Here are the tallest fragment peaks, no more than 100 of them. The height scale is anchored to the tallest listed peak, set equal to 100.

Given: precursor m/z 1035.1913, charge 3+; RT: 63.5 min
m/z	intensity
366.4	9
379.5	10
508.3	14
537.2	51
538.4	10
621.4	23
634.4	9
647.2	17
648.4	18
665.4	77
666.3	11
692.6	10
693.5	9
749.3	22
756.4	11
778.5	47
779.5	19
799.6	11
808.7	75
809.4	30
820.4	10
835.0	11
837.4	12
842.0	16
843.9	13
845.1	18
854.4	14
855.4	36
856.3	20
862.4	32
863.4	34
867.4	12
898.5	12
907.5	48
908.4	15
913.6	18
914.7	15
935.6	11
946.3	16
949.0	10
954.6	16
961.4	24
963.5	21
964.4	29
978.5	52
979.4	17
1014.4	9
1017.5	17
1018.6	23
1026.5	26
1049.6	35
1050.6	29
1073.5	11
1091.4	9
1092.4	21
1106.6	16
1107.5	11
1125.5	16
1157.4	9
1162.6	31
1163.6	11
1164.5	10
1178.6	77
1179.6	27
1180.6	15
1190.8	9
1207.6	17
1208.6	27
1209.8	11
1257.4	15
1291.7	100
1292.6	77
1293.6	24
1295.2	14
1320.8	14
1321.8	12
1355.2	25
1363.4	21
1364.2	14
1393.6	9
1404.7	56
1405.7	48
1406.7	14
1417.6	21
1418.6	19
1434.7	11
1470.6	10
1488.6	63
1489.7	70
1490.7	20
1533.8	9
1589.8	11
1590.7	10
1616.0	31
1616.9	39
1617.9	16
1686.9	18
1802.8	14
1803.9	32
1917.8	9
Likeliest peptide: YGK[+6.0201]DATNVGDEGGFAPNILENNEALELLK[+6.0201] [very strong]
Modifications: a heavy SILAC label on K3 and a heavy SILAC label on K29; Chemical formula: C123[13C]12H211N35O48; Calculated monoisotopic mass: 3102.5548 Da; Error: -0.9 ppm; Matched intensity: 43%; Bond coverage: 14 of 28; Protein match: Beta-enolase (Eno3, P21550); Species: Mus musculus
Assigned peaks: 508.3 [y4], 621.4 [y5], 692.6 [y6], 756.4 [b7], 799.6 [y14-H2O++], 808.7 [y14++], 837.4 [b8-H2O], 843.9 [y15++], 855.4 [b8], 856.3 [b8 iso1], 935.6 [y8], 946.3 [y17++], 954.6 [b19-H2O++], 963.5 [b19++], 1049.6 [y9], 1050.6 [y9 iso1], 1125.5 [y21++], 1178.6 [y10], 1179.6 [y10 iso1], 1291.7 [y11], 1292.6 [y11 iso1], 1363.4 [b26++], 1404.7 [y12], 1405.7 [y12 iso1], 1417.6 [b14], 1418.6 [b14 iso1], 1488.6 [b15], 1489.7 [b15 iso1], 1616.0 [y14], 1686.9 [y15]

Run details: The sample analysed here came from Mus musculus. Recorded for this sample: treatment: pulsed SILAC heavy lysine diet. The protease here was trypsin. Fragmentation mode: CID. The fragment scans are low resolution (about ±0.5 m/z).